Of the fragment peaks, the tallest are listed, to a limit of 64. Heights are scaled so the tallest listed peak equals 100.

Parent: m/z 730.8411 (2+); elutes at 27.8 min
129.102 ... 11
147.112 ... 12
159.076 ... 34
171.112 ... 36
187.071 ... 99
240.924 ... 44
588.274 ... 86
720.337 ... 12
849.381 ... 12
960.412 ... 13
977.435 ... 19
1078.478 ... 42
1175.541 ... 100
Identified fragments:
mz,ion
147.112,y1
720.337,y6
849.381,y7
977.435,y8
1078.478,y9
1175.541,y10
588.274,y10^2
187.071,b2
129.102,y1-H2O
960.412,y8-NH3
159.076,a2
171.112,internal AV
What it could be:
* DAVPTQEESDLEK 99%
Modified residues: none
Elemental formula: C60H97N15O27
Matched intensity: 92%
Bonds covered: 7 of 12
Measured neutral mass: 1459.668 Da

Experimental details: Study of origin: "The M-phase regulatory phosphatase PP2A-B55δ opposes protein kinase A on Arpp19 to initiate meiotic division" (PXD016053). The sample comes from Xenopus laevis. Peptides were produced with trypsin as the protease. Spectra were acquired on Q Exactive Plus.